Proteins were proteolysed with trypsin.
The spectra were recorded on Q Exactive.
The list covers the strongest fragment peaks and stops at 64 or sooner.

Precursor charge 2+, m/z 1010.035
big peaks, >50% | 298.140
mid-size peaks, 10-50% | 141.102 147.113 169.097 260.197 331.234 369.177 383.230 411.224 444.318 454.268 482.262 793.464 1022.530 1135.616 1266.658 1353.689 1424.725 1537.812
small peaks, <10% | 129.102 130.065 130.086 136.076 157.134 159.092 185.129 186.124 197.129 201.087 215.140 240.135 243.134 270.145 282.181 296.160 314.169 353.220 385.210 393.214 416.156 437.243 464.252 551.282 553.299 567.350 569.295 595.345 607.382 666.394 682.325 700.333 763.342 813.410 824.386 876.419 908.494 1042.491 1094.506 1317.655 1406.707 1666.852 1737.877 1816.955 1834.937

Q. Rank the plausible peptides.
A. IAPAEIASMLNDWYLAIK - 0.99

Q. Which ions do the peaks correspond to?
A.
mz,ion
147.113,y1 +K
260.197,y2 +I
331.234,y3 +A
444.318,y4 +L
607.382,y5 +Y
793.464,y6 +W
908.494,y7 +D
1022.530,y8 +N
1135.616,y9 +L
1266.658,y10 +M
1353.689,y11 +S
1424.725,y12 +A
1537.812,y13 +I
1666.852,y14 +E
1737.877,y15 +A
1834.937,y16 +P
185.129,b2 +IA
282.181,b3 +P
353.220,b4 +A
482.262,b5 +E
595.345,b6 +I
129.102,y1-H2O
130.086,y1-NH3
1406.707,y12-H2O
464.252,b5-H2O
157.134,a2
454.268,a5
567.350,a6
141.102,int AP-CO
169.097,int AP
201.087,int AE
215.140,int EI-CO
240.135,int APA
243.134,int EI
296.160,int AEI-H2O
298.140,int PAE
314.169,int AEI
369.177,int APAE
385.210,int AEIA
411.224,int PAEI
416.156,int NDW
569.295,int PAEIAS
136.076,Imm-Y
159.092,Imm-W

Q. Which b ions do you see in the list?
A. b2, b3, b4, b5 and b6.

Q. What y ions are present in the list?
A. y1, y2, y3, y4, y5, y6, y7, y8, y9, y10, y11, y12, y13, y14, y15 and y16.

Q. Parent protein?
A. Regulatory protein RapG (rapG, O32294), residues 4 to 21.